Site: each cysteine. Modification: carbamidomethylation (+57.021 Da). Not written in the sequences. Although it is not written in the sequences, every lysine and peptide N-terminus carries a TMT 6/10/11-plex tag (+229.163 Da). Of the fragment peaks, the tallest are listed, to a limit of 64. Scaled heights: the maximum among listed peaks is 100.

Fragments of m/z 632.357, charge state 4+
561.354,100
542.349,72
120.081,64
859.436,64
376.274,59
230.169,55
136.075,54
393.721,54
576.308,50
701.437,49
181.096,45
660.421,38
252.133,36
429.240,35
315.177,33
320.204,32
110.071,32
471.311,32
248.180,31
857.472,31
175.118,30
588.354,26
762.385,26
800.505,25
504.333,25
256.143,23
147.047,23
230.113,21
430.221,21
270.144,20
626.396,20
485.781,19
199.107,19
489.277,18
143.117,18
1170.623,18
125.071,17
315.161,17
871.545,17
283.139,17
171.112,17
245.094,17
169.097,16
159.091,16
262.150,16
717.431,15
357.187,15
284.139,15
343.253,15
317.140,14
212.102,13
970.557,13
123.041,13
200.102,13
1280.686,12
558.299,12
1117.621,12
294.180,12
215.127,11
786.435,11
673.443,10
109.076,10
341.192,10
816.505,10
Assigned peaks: y3 = 561.354, b3 = 542.349, immonium F = 120.081, y1 = 376.274, cleaved tag = 230.169, immonium Y = 136.075, y4 = 660.421, internal PAT-H2O = 252.133, b2 = 471.311, b6 = 857.472, y2 = 504.333, internal PAT = 270.144, b1 = 343.253, b7 = 970.557, b9 = 1280.686, b8 = 1117.621, b5 = 786.435
Rank 1: LQAPM[+15.9949]ALFYPATFGIVGQK
Certainty: 0.99
Molecular formula: C114[13C]8H190N24[15N]2O29S | Share of listed intensity explained: 38% | Backbone bonds with an ion: 12 of 18 | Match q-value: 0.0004 | Taxon: Mus musculus

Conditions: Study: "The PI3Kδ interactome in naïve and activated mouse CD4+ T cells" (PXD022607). Organism(s): Mus musculus. Conditions of this sample: material: CD4+ T cell blasts; extract: streptavidin affinity purification; mixed: p110δ-AviTag vs control pull-down, unstimulated vs TCR-stimulated. Peptides were produced with trypsin as the protease. Setup: Q Exactive Plus, HCD.